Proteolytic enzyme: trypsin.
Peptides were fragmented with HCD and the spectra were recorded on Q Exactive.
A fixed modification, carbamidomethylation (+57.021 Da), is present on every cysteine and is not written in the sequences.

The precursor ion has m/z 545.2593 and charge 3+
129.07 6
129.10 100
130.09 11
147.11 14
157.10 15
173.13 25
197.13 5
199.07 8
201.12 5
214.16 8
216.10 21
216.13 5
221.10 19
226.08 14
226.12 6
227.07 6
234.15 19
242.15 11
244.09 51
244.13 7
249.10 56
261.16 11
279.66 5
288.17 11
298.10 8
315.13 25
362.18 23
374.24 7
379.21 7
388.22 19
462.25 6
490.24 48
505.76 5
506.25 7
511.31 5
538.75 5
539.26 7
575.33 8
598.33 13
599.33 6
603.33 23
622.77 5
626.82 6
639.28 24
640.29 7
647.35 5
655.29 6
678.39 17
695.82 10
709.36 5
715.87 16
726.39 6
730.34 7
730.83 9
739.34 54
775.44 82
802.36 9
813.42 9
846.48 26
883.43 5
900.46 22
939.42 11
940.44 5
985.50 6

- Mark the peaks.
  129.10 [a2], 130.09 [y1-NH3], 147.11 [y1], 157.10 [b2], 216.13 [a3], 226.12 [b3-H2O], 234.15 [y2], 244.13 [b3], 490.24 [b9^2+], 538.75 [y8^2+], 539.26 [precursor-H2O^3+], 639.28 [y10^2+], 655.29 [y5], 695.82 [y11^2+], 730.34 [y12-H2O^2+], 730.83 [y12-NH3^2+], 739.34 [y12^2+], 802.36 [y6], 939.42 [y7]

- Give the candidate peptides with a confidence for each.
  GVSLSNHHFYEESK (0.99)

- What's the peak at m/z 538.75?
  The ion observed at m/z 538.75 is y8^2+. It represents the last 8 residues (HHFYEESK), charge 2+.

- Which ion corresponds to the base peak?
  Ion: a2. m/z: 129.10. Corresponds to the first 2 residues (GV), charge 1+, minus CO.

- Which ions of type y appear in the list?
  y1, y2, y5, y6, y7, y8, y10, y11 and y12.